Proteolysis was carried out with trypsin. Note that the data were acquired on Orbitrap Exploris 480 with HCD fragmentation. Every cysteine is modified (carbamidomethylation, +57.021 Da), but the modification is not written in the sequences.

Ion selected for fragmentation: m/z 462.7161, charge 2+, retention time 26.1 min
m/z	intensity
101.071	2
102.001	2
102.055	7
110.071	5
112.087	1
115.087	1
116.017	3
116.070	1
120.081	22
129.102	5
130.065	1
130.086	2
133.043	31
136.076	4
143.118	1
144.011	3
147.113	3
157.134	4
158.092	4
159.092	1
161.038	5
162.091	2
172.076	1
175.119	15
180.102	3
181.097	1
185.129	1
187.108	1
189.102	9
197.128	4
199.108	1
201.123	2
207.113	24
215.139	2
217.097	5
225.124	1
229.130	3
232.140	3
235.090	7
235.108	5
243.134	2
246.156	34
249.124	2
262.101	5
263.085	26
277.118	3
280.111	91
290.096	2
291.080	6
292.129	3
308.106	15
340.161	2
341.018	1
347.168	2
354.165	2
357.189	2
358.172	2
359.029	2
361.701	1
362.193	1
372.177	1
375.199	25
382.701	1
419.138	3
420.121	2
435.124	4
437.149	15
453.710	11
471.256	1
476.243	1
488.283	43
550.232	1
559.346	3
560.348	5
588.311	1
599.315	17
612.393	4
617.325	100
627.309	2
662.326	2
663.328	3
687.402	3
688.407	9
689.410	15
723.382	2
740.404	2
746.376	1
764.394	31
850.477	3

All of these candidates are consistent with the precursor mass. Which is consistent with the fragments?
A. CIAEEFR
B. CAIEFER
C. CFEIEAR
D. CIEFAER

Answer: C
Number of matched b and y ions: 3 for A, 3 for B, 10 for C and 5 for D.

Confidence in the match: very high
Interpreted peaks: 102.06 imm E, 112.09 imm R-NH3, 120.08 imm F, 133.04 a1, 158.09 y1-NH3, 175.12 y1, 215.14 int. EI-CO, 225.12 int. EI-H2O, 229.13 y2-NH3, 243.13 int. EI, 246.16 y2, 249.12 int. FE-CO, 277.12 int. FE, 280.11 a2, 290.10 b2-H2O, 308.11 b2, 354.17 int. EIE-H2O, 357.19 y3-H2O, 358.17 y3-NH3, 372.18 int. EIE, 375.20 y3, 382.70 y6²⁺, 419.14 b3-H2O, 437.15 b3, 453.71 p-H2O²⁺, 471.26 y4-NH3, 488.28 y4, 550.23 b4, 599.32 y5-H2O, 617.33 y5, 746.38 y6-H2O, 764.39 y6